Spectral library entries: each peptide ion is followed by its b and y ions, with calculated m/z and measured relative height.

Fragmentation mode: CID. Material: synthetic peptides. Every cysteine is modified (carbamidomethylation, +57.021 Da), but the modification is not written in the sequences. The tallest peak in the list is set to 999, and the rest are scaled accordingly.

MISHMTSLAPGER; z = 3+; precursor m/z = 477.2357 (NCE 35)
175.119 10 y1
229.622 380 y4++
245.132 20 b2
265.140 80 y5++
321.682 10 y6++
351.159 20 b6++
361.183 90 y3
365.198 10 y7++
394.675 20 b7++
415.722 10 y8++
451.217 100 b8++
458.236 999 y4
469.223 20 b4
486.736 210 b9++
529.273 150 y5
535.262 20 b10++
593.288 200 y11++
600.263 20 b5
642.357 30 y6
649.830 130 y12++
701.311 20 b6
729.389 20 y7
788.343 40 b7
901.427 60 b8
972.464 130 b9

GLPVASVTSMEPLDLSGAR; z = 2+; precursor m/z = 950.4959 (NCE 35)
303.178 30 y3
367.234 20 b4
390.210 130 y4
438.271 50 b5
503.294 270 y5
525.303 70 b6
588.290 40 y11++
618.321 100 y6
624.372 100 b7
638.814 40 y12++
688.348 30 y13++
725.419 180 b8
731.405 100 y7
767.383 40 y15++
812.451 110 b9
816.917 60 y16++
828.457 999 y8
865.443 470 y17++
921.985 50 y18++
943.492 20 b10
957.500 210 y9
1072.534 390 b11
1088.541 240 y10
1169.587 20 b12
1175.573 370 y11
1276.620 619 y12
1282.671 60 b13
1375.689 80 y13
1397.698 110 b14
1462.721 150 y14
1510.782 30 b15
1533.758 50 y15
1597.814 70 b16
1654.836 10 b17
1725.873 60 b18

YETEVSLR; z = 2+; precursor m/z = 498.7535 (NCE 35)
175.119 20 y1
288.203 30 y2
293.113 470 b2
352.701 30 y6++
375.235 140 y3
394.161 80 b3
417.222 10 y7++
474.303 140 y4
523.203 40 b4
603.346 160 y5
622.272 80 b5
704.394 999 y6
709.304 10 b6
833.436 30 y7

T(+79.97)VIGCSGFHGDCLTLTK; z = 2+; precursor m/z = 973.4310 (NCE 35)
361.245 50 y3
394.174 20 b3
454.231 190 y8++
462.292 90 y4
520.207 20 b9++
548.718 10 b10++
575.376 60 y5
596.295 60 y10++
606.231 40 b11++
611.226 40 b5
624.806 130 y11++
668.322 80 y12++
686.247 390 b12++
698.258 30 b6
735.407 410 y6
742.789 60 b13++
748.337 190 y13++
755.279 70 b7
776.848 999 y14++
833.390 579 y15++
849.854 60 b15++
850.434 120 y7
882.924 440 y16++
900.378 210 b16++
902.348 180 b8
907.455 669 y8
1039.407 70 b9
1044.514 430 y9
1096.428 40 b10
1191.583 170 y10
1211.455 130 b11
1248.604 110 y11
1335.636 120 y12
1371.486 20 b12
1484.570 40 b13
1495.667 30 y13
1552.688 90 y14
1585.617 30 b14
1698.702 30 b15
1799.749 20 b16

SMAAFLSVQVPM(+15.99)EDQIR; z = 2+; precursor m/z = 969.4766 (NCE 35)
531.289 20 y4
621.307 40 b6
660.331 10 y5
708.339 30 b7
715.869 20 y12++
789.403 130 y13++
807.367 40 y6
904.419 999 y7
935.466 80 b9
1003.488 250 y8
1034.534 350 b10
1131.546 270 y9
1230.615 60 y10
1317.647 120 y11
1407.665 10 b13
1430.731 30 y12
1577.799 10 y13
1763.834 20 b16

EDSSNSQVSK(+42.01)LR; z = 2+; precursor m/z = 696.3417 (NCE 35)
288.203 170 y2
419.141 10 b4
458.309 180 y3
487.275 20 y8++
530.791 20 y9++
533.184 30 b5
545.341 999 y4
574.307 120 y10++
620.216 20 b6
631.820 20 y11++
644.409 480 y5
748.274 40 b7
772.468 200 y6
847.343 120 b8
859.500 300 y7
934.375 30 b9
973.543 120 y8
1060.575 50 y9
1104.480 50 b10
1147.607 30 y10
1217.564 60 b11

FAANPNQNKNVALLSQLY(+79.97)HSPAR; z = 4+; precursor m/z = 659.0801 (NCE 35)
219.113 40 b2
290.150 10 b3
404.193 20 b4
569.756 20 y9++
599.802 20 b11++
626.298 30 y10++
682.840 30 y11++
711.692 20 y18+++
744.042 490 y19+++
767.893 10 y13++
805.736 999 y21+++
810.329 10 y6
824.914 20 y14++
829.415 180 y22+++

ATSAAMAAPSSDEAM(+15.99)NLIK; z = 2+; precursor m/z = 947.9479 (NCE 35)
487.324 10 y4
533.239 20 b6
604.276 60 b7
634.359 10 y5
675.313 140 b8
705.396 20 y6
782.871 10 y15++
834.439 20 y7
1036.498 20 y9
1123.530 20 y10
1220.583 999 y11
1291.620 280 y12
1362.657 120 y13
1408.572 10 b15
1493.697 40 y14
1635.772 20 y16
1748.783 20 b18

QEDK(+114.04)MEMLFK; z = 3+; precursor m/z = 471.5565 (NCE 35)
147.113 90 y1
204.136 30 y3++
258.108 60 b2
269.657 80 y4++
294.181 400 y2
308.140 50 b4++
334.178 100 y5++
373.135 230 b3
399.698 140 y6++
407.265 519 y3
438.182 160 b6++
503.702 100 b7++
520.767 230 y7++
538.306 999 y4
560.244 70 b8++
578.280 150 y8++
615.273 80 b4
633.778 100 b9++
642.802 90 y9++
667.348 899 y5
746.314 20 b5
798.389 130 y6

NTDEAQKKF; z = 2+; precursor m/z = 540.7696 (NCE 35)
166.086 523 y1
216.098 380 b2
294.181 238 y2
331.125 143 b3
375.711 143 y6++
422.276 333 y3
433.224 238 y7++
458.230 951 b8++
460.167 190 b4
483.748 714 y8++
621.372 428 y5
659.263 238 b6
750.414 476 y6
787.358 143 b7
865.441 428 y7
915.453 999 b8

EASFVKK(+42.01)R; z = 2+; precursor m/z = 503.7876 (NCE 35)
175.119 80 y1
201.087 40 b2
286.698 40 y4++
288.119 60 b3
345.224 290 y2
360.232 150 y5++
403.748 999 y6++
416.732 270 b7++
435.187 40 b4
439.266 699 y7++
473.319 779 y3
534.256 60 b5
572.388 490 y4
662.351 10 b6
719.456 250 y5
806.488 220 y6
832.456 70 b7
877.525 10 y7

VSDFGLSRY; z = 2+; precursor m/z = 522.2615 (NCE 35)
182.081 190 y1
187.108 170 b2
302.135 230 b3
338.182 180 y2
371.698 10 y6++
425.214 719 y3
429.211 30 y7++
431.725 639 b8++
449.203 290 b4
472.727 40 y8++
506.225 140 b5
538.298 280 y4
595.320 999 y5
619.309 340 b6
706.341 50 b7
742.388 410 y6
857.415 649 y7
862.442 500 b8
944.447 180 y8

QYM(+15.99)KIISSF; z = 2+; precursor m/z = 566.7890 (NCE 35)
166.086 245 y1
253.118 449 y2
292.129 61 b2
340.150 999 y3
340.675 82 b5++
421.228 61 y7++
439.165 61 b3
440.733 41 b7++
453.234 367 y4
484.250 449 b8++
502.760 61 y8++
680.344 122 b5
694.413 224 y6
793.428 652 b6
841.449 184 y7
880.460 224 b7
967.492 184 b8
1004.512 20 y8